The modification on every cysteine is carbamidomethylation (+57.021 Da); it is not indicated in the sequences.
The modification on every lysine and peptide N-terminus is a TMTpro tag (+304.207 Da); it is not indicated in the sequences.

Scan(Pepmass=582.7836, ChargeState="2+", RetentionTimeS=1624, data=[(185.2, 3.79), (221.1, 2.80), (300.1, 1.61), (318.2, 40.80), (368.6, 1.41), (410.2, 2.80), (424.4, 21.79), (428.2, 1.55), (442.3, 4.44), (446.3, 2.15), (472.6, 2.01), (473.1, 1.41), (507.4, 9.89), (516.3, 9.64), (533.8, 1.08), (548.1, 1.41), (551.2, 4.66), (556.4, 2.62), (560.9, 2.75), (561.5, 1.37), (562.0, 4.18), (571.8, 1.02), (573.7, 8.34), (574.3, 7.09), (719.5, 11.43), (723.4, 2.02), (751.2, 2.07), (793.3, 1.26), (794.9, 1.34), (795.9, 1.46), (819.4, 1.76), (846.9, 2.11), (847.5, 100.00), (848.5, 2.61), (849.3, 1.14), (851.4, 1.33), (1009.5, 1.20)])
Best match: HGGYQPSD
Probability: 0.99
Modified residues: only the fixed ones | Elemental formula: C44[13C]7H74N12[15N]2O17 | Monoisotopic mass: 1163.5532 Da | Explained intensity: 81% | Cleavages seen: 6 of 7 | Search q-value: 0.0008 | Protein's organism: Mus musculus | Stretches of unproven order: none
Peak assignments:
m/z 221.1: y2
m/z 318.2: y3
m/z 424.4: b5++
m/z 442.3: b1
m/z 446.3: y4
m/z 507.4: b7-H2O++
m/z 516.3: b7++
m/z 556.4: b3
m/z 573.7: precursor-H2O++
m/z 719.5: b4
m/z 723.4: y7
m/z 847.5: b5
m/z 848.5: b5 iso1

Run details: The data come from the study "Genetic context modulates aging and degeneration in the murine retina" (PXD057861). Biological source: Mus musculus. Proteomics part of a multi-omics study of retinal aging across nine genetically diverse mouse strains (C57BL/6J, 129S1/SvImJ, NZO/HlLtJ, WSB/EiJ, CAST/EiJ, PWK/PhJ, NOD/ShiLtJ, A/J, BALB/cJ) at 4, 12 and 18+ months in both sexes. Retinal samples were randomized into TMTpro 16-plex multiplexes with a pooled carrier channel, so each run mixes strains and ages. Conditions of this sample: material: retina; mixed conditions: nine mouse strains at 4, 12 and 18 months, both sexes, plus pooled carrier channel. Enzyme: trypsin. The mass spectrometer used was Orbitrap Eclipse, with CID as the fragmentation method. Low-resolution MS/MS; allow 0.5 m/z on fragment masses.